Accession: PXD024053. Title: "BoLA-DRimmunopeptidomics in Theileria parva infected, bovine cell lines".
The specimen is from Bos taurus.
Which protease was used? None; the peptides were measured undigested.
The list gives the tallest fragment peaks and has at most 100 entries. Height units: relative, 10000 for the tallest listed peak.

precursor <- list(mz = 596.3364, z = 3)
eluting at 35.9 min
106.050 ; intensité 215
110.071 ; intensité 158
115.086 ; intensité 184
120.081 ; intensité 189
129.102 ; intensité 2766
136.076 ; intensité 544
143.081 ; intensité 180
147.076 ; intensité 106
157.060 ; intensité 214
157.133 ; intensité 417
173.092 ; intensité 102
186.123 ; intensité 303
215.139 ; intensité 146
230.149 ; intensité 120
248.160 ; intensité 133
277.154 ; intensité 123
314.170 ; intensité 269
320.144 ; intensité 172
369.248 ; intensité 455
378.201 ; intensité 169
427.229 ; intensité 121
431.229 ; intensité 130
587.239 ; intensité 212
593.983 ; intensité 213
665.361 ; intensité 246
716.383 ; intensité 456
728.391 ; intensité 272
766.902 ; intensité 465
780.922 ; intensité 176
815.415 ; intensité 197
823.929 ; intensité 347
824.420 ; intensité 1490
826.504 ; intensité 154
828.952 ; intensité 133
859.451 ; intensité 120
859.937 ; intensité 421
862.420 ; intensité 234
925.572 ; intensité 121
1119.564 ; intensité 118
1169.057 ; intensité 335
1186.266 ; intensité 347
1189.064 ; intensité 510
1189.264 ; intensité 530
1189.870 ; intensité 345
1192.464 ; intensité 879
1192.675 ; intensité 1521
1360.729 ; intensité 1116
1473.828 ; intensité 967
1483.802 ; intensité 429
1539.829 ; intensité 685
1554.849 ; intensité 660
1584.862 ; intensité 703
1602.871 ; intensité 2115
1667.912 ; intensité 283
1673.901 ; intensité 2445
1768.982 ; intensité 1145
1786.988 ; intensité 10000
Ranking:
#1 LAELKLSAVNKDQEKT | confident, 99%
Mass error: +2.1 ppm
Matched intensity: 53%
Bonds covered: 9 of 15
Observed mass: 1785.987 Da
Residues the ladder does not order: K5-L6, S7-A8, N10-E14
Interpreted peaks: 157.133 (a2), 230.149 (y2-H2O), 248.160 (y2), 314.170 (b3), 826.504 (b8), 828.952 (y15-NH3^2), 862.420 (y7), 925.572 (b9), 1119.564 (y10), 1360.729 (y12), 1473.828 (y13), 1539.829 (b14), 1584.862 (y14-H2O), 1602.871 (y14), 1667.912 (b15), 1673.901 (y15), 1786.988 (precursor)